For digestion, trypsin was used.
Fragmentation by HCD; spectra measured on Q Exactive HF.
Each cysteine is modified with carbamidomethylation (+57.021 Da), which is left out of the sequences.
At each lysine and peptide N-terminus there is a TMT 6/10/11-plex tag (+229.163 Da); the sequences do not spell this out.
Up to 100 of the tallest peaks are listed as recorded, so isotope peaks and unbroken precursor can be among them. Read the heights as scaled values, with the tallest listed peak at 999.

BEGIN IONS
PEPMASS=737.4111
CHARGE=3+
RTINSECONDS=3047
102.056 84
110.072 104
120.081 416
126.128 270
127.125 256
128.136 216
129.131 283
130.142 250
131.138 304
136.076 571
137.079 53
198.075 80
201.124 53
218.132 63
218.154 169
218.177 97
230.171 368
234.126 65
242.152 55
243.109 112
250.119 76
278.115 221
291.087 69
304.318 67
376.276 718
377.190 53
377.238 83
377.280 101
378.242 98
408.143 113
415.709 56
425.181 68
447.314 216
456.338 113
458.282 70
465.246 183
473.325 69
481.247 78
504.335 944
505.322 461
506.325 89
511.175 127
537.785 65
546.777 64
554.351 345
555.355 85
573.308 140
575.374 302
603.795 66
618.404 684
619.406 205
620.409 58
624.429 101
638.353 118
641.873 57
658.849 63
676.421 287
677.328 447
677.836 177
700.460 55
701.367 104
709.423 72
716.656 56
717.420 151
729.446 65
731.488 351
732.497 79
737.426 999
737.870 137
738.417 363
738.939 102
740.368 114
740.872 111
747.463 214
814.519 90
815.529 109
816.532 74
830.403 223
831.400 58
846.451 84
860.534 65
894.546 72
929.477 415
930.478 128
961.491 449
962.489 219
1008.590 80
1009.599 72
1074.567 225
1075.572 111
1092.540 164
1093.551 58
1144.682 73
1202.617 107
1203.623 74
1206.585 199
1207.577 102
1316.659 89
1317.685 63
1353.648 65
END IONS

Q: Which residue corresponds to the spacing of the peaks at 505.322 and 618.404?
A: A difference of 113.082 is observed; it matches leucine or isoleucine (L/I), residue mass 113.084.

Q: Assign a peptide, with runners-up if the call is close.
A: {"GPGIYEDLQNYILEK": "firm, 99%"}

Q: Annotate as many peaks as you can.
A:
- 376.276: y_1
- 618.404: y_3
- 136.076: immonium Y
- 505.322: y_2
- 961.491: b_7
- 230.171: intact tag
- 731.488: y_4
- 554.351: b_4
- 131.138: reporter
- 129.131: reporter
- 126.128: reporter
- 127.125: reporter
- 130.142: reporter
- 1074.567: b_8
- 962.489: b_7 iso1
- 128.136: reporter
- 619.406: y_3 iso1
- 717.420: b_5
- 408.143: internal-YED
- 1075.572: b_8 iso1
- 1202.617: b_9
- 377.280: y_1 iso1
- 1316.659: b_10
- 506.325: y_2 iso1
- 555.355: b_4 iso1
- 102.056: immonium E
- 846.451: b_6
- 1008.590: y_6
- 732.497: y_4 iso1
- 1203.623: b_9 iso1
- 1009.599: y_6 iso1
- 894.546: y_5
- 620.409: y_3 iso2
- 137.079: immonium Y iso1

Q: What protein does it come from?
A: Thioredoxin-related transmembrane protein 4 (Tmx4, G3V912), residues 122 to 136.

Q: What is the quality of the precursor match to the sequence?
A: The theoretical m/z is 737.4085, which gives an error of +3.5 ppm.

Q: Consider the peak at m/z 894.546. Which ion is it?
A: m/z 894.546 is due to y_5, that is, the last 5 residues (YILEK), charge 1+.

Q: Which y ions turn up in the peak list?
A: y1, y2, y3, y4, y5 and y6.